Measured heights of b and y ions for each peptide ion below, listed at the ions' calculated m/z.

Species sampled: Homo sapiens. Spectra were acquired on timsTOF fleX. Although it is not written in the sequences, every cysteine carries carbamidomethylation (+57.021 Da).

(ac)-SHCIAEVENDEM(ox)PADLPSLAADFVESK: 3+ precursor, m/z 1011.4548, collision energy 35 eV
<peak mz="1559.795" i="0.162"/> (y15)
<peak mz="1473.562" i="0.304"/> (b12)
<peak mz="1400.110" i="0.372"/> (b25^2)
<peak mz="1276.678" i="0.340"/> (y12)
<peak mz="1212.520" i="0.162"/> (b22^2)
<peak mz="1163.594" i="0.519"/> (y11)
<peak mz="1155.007" i="0.241"/> (b21^2)
<peak mz="1119.488" i="0.052"/> (b20^2)
<peak mz="1066.542" i="0.058"/> (y10)
<peak mz="983.911" i="0.482"/> (b17^2)
<peak mz="979.509" i="0.314"/> (y9)
<peak mz="935.385" i="0.497"/> (b16^2)
<peak mz="878.843" i="0.502"/> (b15^2)
<peak mz="866.425" i="0.356"/> (y8)
<peak mz="839.372" i="0.120"/> (b7)
<peak mz="821.330" i="0.325"/> (b14^2)
<peak mz="795.388" i="0.283"/> (y7)
<peak mz="785.811" i="0.293"/> (b13^2)
<peak mz="780.401" i="1.000"/> (y15^2)
<peak mz="737.285" i="0.523"/> (b12^2)
<peak mz="724.351" i="0.335"/> (y6)
<peak mz="638.843" i="0.052"/> (y12^2)
<peak mz="609.324" i="0.523"/> (y5)
<peak mz="582.301" i="0.686"/> (y11^2)
<peak mz="462.256" i="0.435"/> (y4)
<peak mz="398.198" i="0.445"/> (y7^2)
<peak mz="363.187" i="0.361"/> (y3)

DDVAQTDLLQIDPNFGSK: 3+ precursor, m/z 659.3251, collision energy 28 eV
<peak mz="1118.584" i="0.577"/> (y10)
<peak mz="1099.527" i="0.387"/> (b10)
<peak mz="1005.500" i="0.474"/> (y9)
<peak mz="971.468" i="0.438"/> (b9)
<peak mz="877.441" i="0.474"/> (y8)
<peak mz="858.384" i="0.489"/> (b8)
<peak mz="823.923" i="0.898"/> (y15^2)
<peak mz="788.404" i="1.000"/> (y14^2)
<peak mz="764.357" i="0.635"/> (y7)
<peak mz="745.300" i="0.328"/> (b7)
<peak mz="649.330" i="0.927"/> (y6)
<peak mz="630.273" i="0.562"/> (b6)
<peak mz="552.278" i="0.336"/> (y5)
<peak mz="529.225" i="0.489"/> (b5)
<peak mz="503.254" i="0.883"/> (y9^2)
<peak mz="401.167" i="0.649"/> (b4)
<peak mz="330.130" i="0.591"/> (b3)

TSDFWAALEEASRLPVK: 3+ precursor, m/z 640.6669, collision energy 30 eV
<peak mz="1283.732" i="0.486"/> (y12)
<peak mz="1212.695" i="0.206"/> (y11)
<peak mz="1028.573" i="0.103"/> (y9)
<peak mz="909.973" i="0.953"/> (y16^2)
<peak mz="899.531" i="0.533"/> (y8)
<peak mz="866.457" i="0.607"/> (y15^2)
<peak mz="837.910" i="0.495"/> (b15^2)
<peak mz="808.943" i="0.514"/> (y14^2)
<peak mz="770.488" i="0.393"/> (y7)
<peak mz="735.409" i="1.000"/> (y13^2)
<peak mz="708.299" i="0.551"/> (b6)
<peak mz="699.451" i="0.477"/> (y6)
<peak mz="642.370" i="0.804"/> (y12^2)
<peak mz="637.262" i="0.636"/> (b5)
<peak mz="606.851" i="0.878"/> (y11^2)
<peak mz="514.790" i="0.589"/> (y9^2)
<peak mz="456.318" i="0.477"/> (y4)
<peak mz="451.182" i="0.654"/> (b4)
<peak mz="343.234" i="0.664"/> (y3)
<peak mz="304.114" i="0.832"/> (b3)

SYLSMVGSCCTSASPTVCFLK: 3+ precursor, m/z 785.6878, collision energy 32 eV
<peak mz="1491.591" i="0.372"/> (b14)
<peak mz="1404.559" i="0.055"/> (b13)
<peak mz="1370.644" i="0.142"/> (y12)
<peak mz="1246.490" i="0.273"/> (b11)
<peak mz="1109.566" i="0.186"/> (y10)
<peak mz="1052.980" i="0.415"/> (y19^2)
<peak mz="1022.534" i="0.262"/> (y9)
<peak mz="951.497" i="0.623"/> (y8)
<peak mz="887.402" i="0.109"/> (y16^2)
<peak mz="864.465" i="0.410"/> (y7)
<peak mz="837.868" i="1.000"/> (y15^2)
<peak mz="825.381" i="0.131"/> (b8)
<peak mz="767.412" i="0.109"/> (y6)
<peak mz="765.841" i="0.399"/> (y13^2)
<peak mz="738.349" i="0.404"/> (b7)
<peak mz="685.826" i="0.552"/> (y12^2)
<peak mz="681.328" i="0.148"/> (b6)
<peak mz="666.364" i="0.279"/> (y5)
<peak mz="582.259" i="0.678"/> (b5)
<peak mz="567.296" i="0.344"/> (y4)
<peak mz="476.252" i="0.372"/> (y8^2)
<peak mz="451.219" i="0.787"/> (b4)
<peak mz="432.736" i="0.432"/> (y7^2)
<peak mz="407.265" i="0.328"/> (y3)
<peak mz="364.187" i="0.339"/> (b3)
<peak mz="333.686" i="0.568"/> (y5^2)
<peak mz="251.103" i="0.415"/> (b2)

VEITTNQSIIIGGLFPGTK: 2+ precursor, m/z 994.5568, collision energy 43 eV
<peak mz="1646.911" i="0.122"/> (y16)
<peak mz="1586.879" i="0.234"/> (b15)
<peak mz="1545.864" i="0.107"/> (y15)
<peak mz="1269.705" i="0.447"/> (b12)
<peak mz="1212.683" i="0.736"/> (b11)
<peak mz="1202.714" i="0.401"/> (y12)
<peak mz="1115.682" i="0.167"/> (y11)
<peak mz="1099.599" i="0.213"/> (b10)
<peak mz="1002.598" i="0.482"/> (y10)
<peak mz="986.515" i="0.173"/> (b9)
<peak mz="889.514" i="0.599"/> (y9)
<peak mz="873.431" i="0.294"/> (b8)
<peak mz="786.399" i="0.381"/> (b7)
<peak mz="776.430" i="0.833"/> (y8)
<peak mz="719.409" i="0.335"/> (y7)
<peak mz="662.387" i="0.239"/> (y6)
<peak mz="658.341" i="0.340"/> (b6)
<peak mz="549.303" i="1.000"/> (y5)
<peak mz="544.298" i="0.284"/> (b5)
<peak mz="443.250" i="0.330"/> (b4)
<peak mz="402.235" i="0.467"/> (y4)
<peak mz="342.202" i="0.365"/> (b3)
<peak mz="229.118" i="0.239"/> (b2)

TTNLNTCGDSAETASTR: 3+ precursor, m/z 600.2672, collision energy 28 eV
<peak mz="1264.511" i="0.367"/> (b12)
<peak mz="1154.474" i="0.190"/> (y11)
<peak mz="1064.431" i="0.270"/> (b10)
<peak mz="994.444" i="0.558"/> (y10)
<peak mz="977.399" i="0.535"/> (b9)
<peak mz="937.422" i="0.212"/> (y9)
<peak mz="862.372" i="0.288"/> (b8)
<peak mz="822.395" i="0.522"/> (y8)
<peak mz="805.351" i="0.234"/> (b7)
<peak mz="798.850" i="0.358"/> (y15^2)
<peak mz="741.828" i="0.451"/> (y14^2)
<peak mz="735.363" i="0.602"/> (y7)
<peak mz="685.286" i="0.363"/> (y13^2)
<peak mz="664.326" i="0.814"/> (y6)
<peak mz="645.320" i="0.558"/> (b6)
<peak mz="628.265" i="0.420"/> (y12^2)
<peak mz="544.273" i="0.571"/> (b5)
<peak mz="535.283" i="1.000"/> (y5)
<peak mz="497.725" i="0.372"/> (y10^2)
<peak mz="434.236" i="0.792"/> (y4)
<peak mz="430.230" i="0.292"/> (b4)
<peak mz="368.185" i="0.230"/> (y7^2)
<peak mz="363.199" i="0.575"/> (y3)
<peak mz="332.667" i="0.478"/> (y6^2)
<peak mz="317.146" i="0.274"/> (b3)
<peak mz="276.167" i="0.301"/> (y2)

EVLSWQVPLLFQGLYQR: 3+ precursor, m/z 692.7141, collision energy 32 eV
<peak mz="1234.694" i="0.611"/> (y10)
<peak mz="1052.578" i="0.504"/> (b9)
<peak mz="1024.557" i="0.257"/> (y8)
<peak mz="911.473" i="0.531"/> (y7)
<peak mz="842.441" i="0.593"/> (b7)
<peak mz="824.454" i="0.496"/> (y13^2)
<peak mz="764.405" i="1.000"/> (y6)
<peak mz="743.372" i="0.177"/> (b6)
<peak mz="636.346" i="0.522"/> (y5)
<peak mz="617.851" i="0.708"/> (y10^2)
<peak mz="579.325" i="0.451"/> (y4)
<peak mz="456.240" i="0.283"/> (y7^2)
<peak mz="429.234" i="0.682"/> (b4)

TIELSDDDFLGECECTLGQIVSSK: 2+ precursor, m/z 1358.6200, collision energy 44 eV
<peak mz="1624.668" i="0.267"/> (b14)
<peak mz="1149.531" i="1.000"/> (b10)
<peak mz="1036.447" i="0.128"/> (b9)
<peak mz="831.493" i="0.279"/> (y8)
<peak mz="718.409" i="0.814"/> (y7)
<peak mz="544.298" i="0.732"/> (b5)
<peak mz="533.329" i="0.942"/> (y5)

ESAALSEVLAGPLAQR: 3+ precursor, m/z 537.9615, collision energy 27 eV
<peak mz="900.467" i="0.192"/> (b9)
<peak mz="825.494" i="0.527"/> (y8)
<peak mz="787.383" i="0.377"/> (b8)
<peak mz="712.410" i="0.294"/> (y7)
<peak mz="688.315" i="0.507"/> (b7)
<peak mz="641.373" i="0.836"/> (y6)
<peak mz="584.352" i="0.664"/> (y5)
<peak mz="559.272" i="0.534"/> (b6)
<peak mz="487.299" i="0.514"/> (y4)
<peak mz="472.240" i="0.308"/> (b5)
<peak mz="374.215" i="0.466"/> (y3)
<peak mz="359.156" i="0.623"/> (b4)
<peak mz="292.679" i="1.000"/> (y5^2)

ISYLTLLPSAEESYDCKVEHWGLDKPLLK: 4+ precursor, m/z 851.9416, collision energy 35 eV
<peak mz="1301.136" i="0.752"/> (y22^2)
<peak mz="1001.017" i="0.557"/> (y16^2)
<peak mz="804.487" i="1.000"/> (b7)
<peak mz="691.403" i="0.763"/> (b6)
<peak mz="668.375" i="0.742"/> (y11^2)
<peak mz="598.429" i="0.598"/> (y5)
<peak mz="578.318" i="0.979"/> (b5)
<peak mz="535.324" i="0.485"/> (y9^2)
<peak mz="477.271" i="0.526"/> (b4)
<peak mz="364.187" i="0.587"/> (b3)

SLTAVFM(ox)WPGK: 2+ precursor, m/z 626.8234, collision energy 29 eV
<peak mz="1052.523" i="0.679"/> (y9)
<peak mz="952.460" i="0.381"/> (b8)
<peak mz="951.476" i="0.565"/> (y8)
<peak mz="880.439" i="0.774"/> (y7)
<peak mz="781.370" i="1.000"/> (y6)
<peak mz="766.380" i="0.131"/> (b7)
<peak mz="634.302" i="0.524"/> (y5)
<peak mz="619.345" i="0.428"/> (b6)
<peak mz="487.266" i="0.280"/> (y4)
<peak mz="472.277" i="0.238"/> (b5)
<peak mz="373.208" i="0.375"/> (b4)
<peak mz="302.171" i="0.577"/> (b3)
<peak mz="301.187" i="0.506"/> (y3)

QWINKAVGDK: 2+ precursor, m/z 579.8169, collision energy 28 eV
<peak mz="844.489" i="1.000"/> (y8)
<peak mz="840.473" i="0.385"/> (b7)
<peak mz="741.404" i="0.070"/> (b6)
<peak mz="731.405" i="0.308"/> (y7)
<peak mz="617.362" i="0.539"/> (y6)
<peak mz="542.272" i="0.490"/> (b4)
<peak mz="489.267" i="0.636"/> (y5)
<peak mz="428.229" i="0.336"/> (b3)
<peak mz="418.230" i="0.539"/> (y4)
<peak mz="319.161" i="0.343"/> (y3)
<peak mz="262.140" i="0.497"/> (y2)

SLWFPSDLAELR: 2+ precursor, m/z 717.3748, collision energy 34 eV
<peak mz="1047.547" i="0.447"/> (y9)
<peak mz="946.467" i="0.504"/> (b8)
<peak mz="900.479" i="1.000"/> (y8)
<peak mz="716.394" i="0.740"/> (y6)
<peak mz="601.367" i="0.537"/> (y5)
<peak mz="534.271" i="0.439"/> (b4)
<peak mz="488.283" i="0.650"/> (y4)
<peak mz="387.203" i="0.463"/> (b3)

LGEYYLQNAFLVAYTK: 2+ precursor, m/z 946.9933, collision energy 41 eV
<peak mz="1593.831" i="0.669"/> (y13)
<peak mz="1482.763" i="0.211"/> (b13)
<peak mz="1430.768" i="0.570"/> (y12)
<peak mz="1411.726" i="0.246"/> (b12)
<peak mz="1312.657" i="0.444"/> (b11)
<peak mz="1267.704" i="0.366"/> (y11)
<peak mz="1199.573" i="0.289"/> (b10)
<peak mz="1154.620" i="0.542"/> (y10)
<peak mz="1052.505" i="0.599"/> (b9)
<peak mz="1026.562" i="0.789"/> (y9)
<peak mz="981.468" i="0.190"/> (b8)
<peak mz="912.519" i="1.000"/> (y8)
<peak mz="867.425" i="0.444"/> (b7)
<peak mz="841.482" i="0.549"/> (y7)
<peak mz="739.366" i="0.683"/> (b6)
<peak mz="694.413" i="0.204"/> (y6)
<peak mz="626.282" i="0.951"/> (b5)
<peak mz="581.329" i="0.416"/> (y5)
<peak mz="482.261" i="0.965"/> (y4)
<peak mz="463.219" i="0.690"/> (b4)
<peak mz="411.224" i="0.683"/> (y3)
<peak mz="300.155" i="0.183"/> (b3)
<peak mz="248.160" i="0.796"/> (y2)